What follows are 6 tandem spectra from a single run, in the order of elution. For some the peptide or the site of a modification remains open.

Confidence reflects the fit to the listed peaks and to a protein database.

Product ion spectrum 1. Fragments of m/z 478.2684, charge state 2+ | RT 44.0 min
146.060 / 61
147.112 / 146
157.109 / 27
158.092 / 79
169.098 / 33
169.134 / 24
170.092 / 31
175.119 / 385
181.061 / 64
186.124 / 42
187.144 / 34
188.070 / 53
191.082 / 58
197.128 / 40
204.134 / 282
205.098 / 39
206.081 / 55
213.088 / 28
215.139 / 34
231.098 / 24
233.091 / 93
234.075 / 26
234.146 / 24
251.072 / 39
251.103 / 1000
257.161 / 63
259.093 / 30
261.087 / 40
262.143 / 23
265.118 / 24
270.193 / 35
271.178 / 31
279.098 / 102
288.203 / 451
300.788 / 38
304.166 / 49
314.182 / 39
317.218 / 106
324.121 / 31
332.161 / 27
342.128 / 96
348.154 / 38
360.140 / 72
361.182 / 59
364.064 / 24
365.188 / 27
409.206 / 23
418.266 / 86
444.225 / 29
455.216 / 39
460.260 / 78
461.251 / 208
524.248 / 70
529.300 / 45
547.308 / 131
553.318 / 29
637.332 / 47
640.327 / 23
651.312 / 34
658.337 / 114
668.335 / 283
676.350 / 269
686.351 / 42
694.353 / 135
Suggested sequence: RLPGEDLR [very likely]
PTMs: none
Formula: C40H70N14O13
Protein: Peroxisome biogenesis factor 10 (Pex10, D3ZC81)
Protein's organism: Rattus norvegicus
Labelled peaks: 157.109 -> y1-18 | 158.092 -> y1-17 | 175.119 -> y1 | 270.193 -> b2 | 271.178 -> y2-17 | 288.203 -> y2 | 553.318 -> b5 | 651.312 -> b6-17 | 668.335 -> b6 | 686.351 -> y6
Further peaks fit a co-eluting peptide: DYEETIGK, charge 2, m/z 477.72; its peaks: 147.112 -> y1 | 204.134 -> y2 | 279.098 -> b2 | 317.218 -> y3 | 418.266 -> y4 | 547.308 -> y5 | 676.350 -> y6

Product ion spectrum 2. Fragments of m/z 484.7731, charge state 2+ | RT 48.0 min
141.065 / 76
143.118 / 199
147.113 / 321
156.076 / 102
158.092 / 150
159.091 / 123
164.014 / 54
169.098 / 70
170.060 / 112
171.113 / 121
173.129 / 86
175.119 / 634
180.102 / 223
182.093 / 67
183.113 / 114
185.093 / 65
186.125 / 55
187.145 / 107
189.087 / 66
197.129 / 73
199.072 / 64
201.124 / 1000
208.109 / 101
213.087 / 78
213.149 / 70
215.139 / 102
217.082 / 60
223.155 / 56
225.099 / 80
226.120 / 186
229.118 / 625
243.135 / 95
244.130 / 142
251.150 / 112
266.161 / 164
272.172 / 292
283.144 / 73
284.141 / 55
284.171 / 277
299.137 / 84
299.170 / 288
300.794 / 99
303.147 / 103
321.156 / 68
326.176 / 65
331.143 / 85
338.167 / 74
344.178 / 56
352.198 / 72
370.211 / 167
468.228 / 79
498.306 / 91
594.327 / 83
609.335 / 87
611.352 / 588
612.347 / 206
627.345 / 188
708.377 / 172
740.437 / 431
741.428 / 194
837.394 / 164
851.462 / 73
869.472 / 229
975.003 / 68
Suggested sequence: VELETLHK [near certain]
PTMs: none
Formula: C43H73N11O14
Protein: DnaJ homolog subfamily C member 1 (Dnajc1, F1LVX1)
Protein's organism: Rattus norvegicus
Labelled peaks: 147.113 -> y1 | 201.124 -> a2 | 229.118 -> b2 | 266.161 -> y2-18 | 284.171 -> y2 | 352.198 -> internal TLH | 498.306 -> y4 | 609.335 -> y5-18 | 627.345 -> y5 | 740.437 -> y6 | 851.462 -> y7-18 | 869.472 -> y7

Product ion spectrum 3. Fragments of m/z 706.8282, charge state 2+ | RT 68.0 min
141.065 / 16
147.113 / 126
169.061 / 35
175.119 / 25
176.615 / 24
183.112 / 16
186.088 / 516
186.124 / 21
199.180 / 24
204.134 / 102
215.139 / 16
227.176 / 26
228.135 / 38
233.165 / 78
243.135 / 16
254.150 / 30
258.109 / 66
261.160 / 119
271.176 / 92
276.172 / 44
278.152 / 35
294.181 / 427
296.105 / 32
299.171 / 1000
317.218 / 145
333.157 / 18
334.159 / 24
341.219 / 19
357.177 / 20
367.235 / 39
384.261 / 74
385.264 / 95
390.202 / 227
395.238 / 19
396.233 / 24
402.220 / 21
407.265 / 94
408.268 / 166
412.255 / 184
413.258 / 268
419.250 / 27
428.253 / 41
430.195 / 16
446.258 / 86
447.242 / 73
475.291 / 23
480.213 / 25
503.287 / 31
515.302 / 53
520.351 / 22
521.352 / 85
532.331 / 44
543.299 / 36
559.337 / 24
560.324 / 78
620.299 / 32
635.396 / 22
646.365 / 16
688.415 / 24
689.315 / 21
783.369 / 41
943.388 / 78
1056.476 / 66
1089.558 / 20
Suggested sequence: GAEVLC(cam)YSEAASR [very likely]
PTMs: carbamidomethylation on C6
Formula: C58H93N17O22S
Protein: Metalloreductase STEAP4 (Steap4, Q4V8K1)
Protein's organism: Rattus norvegicus
Labelled peaks: 175.119 -> y1 | 258.109 -> b3 | 357.177 -> b4 | 620.299 -> y6 | 783.369 -> y7 | 943.388 -> y8 | 1056.476 -> y9

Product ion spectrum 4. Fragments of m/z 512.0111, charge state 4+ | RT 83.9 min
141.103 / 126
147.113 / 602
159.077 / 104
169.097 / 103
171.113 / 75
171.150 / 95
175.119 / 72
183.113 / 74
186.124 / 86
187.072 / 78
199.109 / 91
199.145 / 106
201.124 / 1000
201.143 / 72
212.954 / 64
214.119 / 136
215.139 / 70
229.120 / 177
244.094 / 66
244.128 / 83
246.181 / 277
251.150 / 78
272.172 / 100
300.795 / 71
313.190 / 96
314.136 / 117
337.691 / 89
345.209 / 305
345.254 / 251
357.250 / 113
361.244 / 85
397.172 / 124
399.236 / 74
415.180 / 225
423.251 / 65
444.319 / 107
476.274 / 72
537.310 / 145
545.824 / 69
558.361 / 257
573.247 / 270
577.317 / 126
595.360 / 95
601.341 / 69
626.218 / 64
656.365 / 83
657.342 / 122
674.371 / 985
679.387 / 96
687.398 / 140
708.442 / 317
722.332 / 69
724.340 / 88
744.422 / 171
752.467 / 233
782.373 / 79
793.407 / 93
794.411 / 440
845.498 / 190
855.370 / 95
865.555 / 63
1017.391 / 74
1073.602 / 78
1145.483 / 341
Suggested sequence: KDYLHGDNSDIIPTDTIK [very likely]
PTMs: none
Formula: C89H141N23O32
Protein: Uricase (Uox, P09118)
Protein's organism: Rattus norvegicus
Labelled peaks: 147.113 -> y1 | 244.128 -> b2 | 314.136 -> internal PTD | 337.691 -> y6^2 | 361.244 -> y3 | 415.180 -> internal PTDT | 476.274 -> y4 | 573.247 -> b10^2 | 577.317 -> y5 | 656.365 -> y6-18 | 657.342 -> b5 | 674.371 -> y6 | 1145.483 -> b10
Further peaks fit a co-eluting peptide: LERPVIHIDQTGENVVVK, charge 4, m/z 512.29; its peaks: 246.181 -> y2 | 399.236 -> b3 | 444.319 -> y4 | 558.361 -> y5 | 595.360 -> b5 | 687.398 -> y6 | 708.442 -> b6 | 744.422 -> y7 | 845.498 -> b7 | 1073.602 -> b9

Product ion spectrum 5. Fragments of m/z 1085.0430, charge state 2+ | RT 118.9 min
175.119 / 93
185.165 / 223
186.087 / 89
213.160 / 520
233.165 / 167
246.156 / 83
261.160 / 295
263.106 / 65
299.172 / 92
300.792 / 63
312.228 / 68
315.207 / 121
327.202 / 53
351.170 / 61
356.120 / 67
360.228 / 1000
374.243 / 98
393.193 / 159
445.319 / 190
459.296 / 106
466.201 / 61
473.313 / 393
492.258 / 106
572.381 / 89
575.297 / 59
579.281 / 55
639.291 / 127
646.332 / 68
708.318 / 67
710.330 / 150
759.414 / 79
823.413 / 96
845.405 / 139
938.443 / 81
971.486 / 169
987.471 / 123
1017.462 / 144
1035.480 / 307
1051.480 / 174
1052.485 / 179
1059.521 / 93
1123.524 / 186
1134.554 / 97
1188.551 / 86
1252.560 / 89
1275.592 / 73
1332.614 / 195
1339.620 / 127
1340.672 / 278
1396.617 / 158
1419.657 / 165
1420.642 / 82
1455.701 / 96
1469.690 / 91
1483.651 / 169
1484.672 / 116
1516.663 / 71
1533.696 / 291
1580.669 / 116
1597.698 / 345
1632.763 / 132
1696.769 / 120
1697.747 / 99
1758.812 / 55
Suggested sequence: VIFLVNSGSEANDLAM(ox)VM(ox)AR [near certain]
PTMs: oxidation on M16 and oxidation on M18
Formula: C92H153N25O31S2
Protein: Alanine--glyoxylate aminotransferase 2, mitochondrial (Agxt2, Q64565)
Protein's organism: Rattus norvegicus
Labelled peaks: 175.119 -> y1 | 185.165 -> a2 | 186.087 -> internal AN | 213.160 -> b2 | 233.165 -> internal IF-28 | 246.156 -> y2 | 261.160 -> internal IF | 327.202 -> internal LVN | 360.228 -> b3 | 374.243 -> internal IFL | 393.193 -> y3 | 445.319 -> a4 | 473.313 -> b4 | 492.258 -> y4 | 572.381 -> b5 | 575.297 -> y5-64 | 639.291 -> y5 | 646.332 -> y6-64 | 710.330 -> y6 | 759.414 -> y7-64 | 823.413 -> y7 | 938.443 -> y8 | 1052.485 -> y9 | 1059.521 -> y10-64 | 1123.524 -> y10 | 1252.560 -> y11 | 1275.592 -> y12-64 | 1332.614 -> y13-64 | 1396.617 -> y13 | 1419.657 -> y14-64 | 1483.651 -> y14 | 1533.696 -> y15-64 | 1580.669 -> y15-17 | 1597.698 -> y15 | 1632.763 -> y16-64 | 1696.769 -> y16

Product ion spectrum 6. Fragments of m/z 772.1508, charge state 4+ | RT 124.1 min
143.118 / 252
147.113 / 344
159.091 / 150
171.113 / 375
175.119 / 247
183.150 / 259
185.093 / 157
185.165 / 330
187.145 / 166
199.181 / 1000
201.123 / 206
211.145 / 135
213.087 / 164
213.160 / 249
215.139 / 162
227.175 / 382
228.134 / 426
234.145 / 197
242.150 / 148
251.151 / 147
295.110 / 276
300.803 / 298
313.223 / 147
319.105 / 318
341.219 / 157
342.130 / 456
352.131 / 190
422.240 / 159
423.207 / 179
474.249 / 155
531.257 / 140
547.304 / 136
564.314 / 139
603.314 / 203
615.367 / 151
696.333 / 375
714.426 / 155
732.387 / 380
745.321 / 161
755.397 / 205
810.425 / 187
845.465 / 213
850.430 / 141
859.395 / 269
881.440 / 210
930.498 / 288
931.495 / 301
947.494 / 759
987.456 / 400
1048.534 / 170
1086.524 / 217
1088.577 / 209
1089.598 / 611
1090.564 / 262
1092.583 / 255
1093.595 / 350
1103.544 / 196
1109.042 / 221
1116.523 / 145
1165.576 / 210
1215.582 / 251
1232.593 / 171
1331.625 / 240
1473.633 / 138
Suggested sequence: LLGNMIVIM(ox)MGHHLGKEFTPSAQAAFQK [toss-up]; alternatively LLGNMIVIMM(ox)GHHLGKEFTPSAQAAFQK [long shot]; alternatively LLGNM(ox)IVIMMGHHLGKEFTPSAQAAFQK [long shot]
Same sequence; the site is what is uncertain.
Labelled peaks (first sequence): 147.113 -> y1 | 199.181 -> a2 | 227.175 -> b2 | 422.240 -> y3 | 474.249 -> y9^2 | 564.314 -> y5 | 755.397 -> y14^2 | 850.430 -> y8 | 947.494 -> y9 | 1048.534 -> y10 | 1116.523 -> y20^2

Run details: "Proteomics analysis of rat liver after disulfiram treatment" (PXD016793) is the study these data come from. The sample under study is from Rattus norvegicus. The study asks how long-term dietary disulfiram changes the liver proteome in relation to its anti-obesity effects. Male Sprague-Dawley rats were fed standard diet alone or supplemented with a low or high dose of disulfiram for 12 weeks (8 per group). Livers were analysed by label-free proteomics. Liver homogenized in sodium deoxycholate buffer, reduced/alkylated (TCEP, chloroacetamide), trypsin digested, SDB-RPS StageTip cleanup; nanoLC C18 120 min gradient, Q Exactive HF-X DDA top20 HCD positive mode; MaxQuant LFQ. Sample details: strain: Sprague-Dawley; material: liver; treatment: disulfiram; dose: 100 mg/kg body weight; medium: standard diet; time: 12 weeks. The proteins were cleaved with trypsin. Peptide fragmentation: HCD.